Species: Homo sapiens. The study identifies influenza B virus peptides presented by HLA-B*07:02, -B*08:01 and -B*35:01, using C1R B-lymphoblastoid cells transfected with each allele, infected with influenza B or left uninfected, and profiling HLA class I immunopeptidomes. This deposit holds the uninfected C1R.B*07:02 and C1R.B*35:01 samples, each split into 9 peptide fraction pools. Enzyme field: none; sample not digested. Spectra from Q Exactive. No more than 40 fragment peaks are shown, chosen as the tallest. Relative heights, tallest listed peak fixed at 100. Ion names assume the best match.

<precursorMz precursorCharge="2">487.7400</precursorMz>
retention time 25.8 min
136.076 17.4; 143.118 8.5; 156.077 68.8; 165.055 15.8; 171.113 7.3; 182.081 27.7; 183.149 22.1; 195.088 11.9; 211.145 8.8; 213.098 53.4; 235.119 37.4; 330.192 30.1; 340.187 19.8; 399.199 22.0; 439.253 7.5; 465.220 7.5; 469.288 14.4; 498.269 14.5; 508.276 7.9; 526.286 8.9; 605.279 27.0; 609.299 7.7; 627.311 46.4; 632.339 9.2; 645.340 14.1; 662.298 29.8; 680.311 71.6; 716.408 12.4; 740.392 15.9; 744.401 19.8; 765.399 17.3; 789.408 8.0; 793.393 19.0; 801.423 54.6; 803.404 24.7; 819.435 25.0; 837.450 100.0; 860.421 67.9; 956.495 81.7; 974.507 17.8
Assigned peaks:
ion	m/z
y1	182.08
b5	465.22
b8	680.31
b9	793.39
b7-H2O	605.28
b8-H2O	662.30
a9	765.40
Imm-Y	136.08
Sequence: HAAGQGTGLY
How sure: probable, 90%
Molecular formula: C42H63N13O14
Calculated mass: 973.4617 Da
Mass error: +3.8 ppm
Backbone bonds with an ion: 3 of 9
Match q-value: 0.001
Neutral mass: 973.465 Da
Stretches of unproven order: H1-Q5, G6-G8
Probable co-eluting peptide: HPIEVSVGH, 2+, precursor 487.76. Ions: y1 156.08, y2 213.10, b2 235.12, y4 399.20, y5 498.27, y6 627.31, y7 740.39, b8 819.44, y8 837.45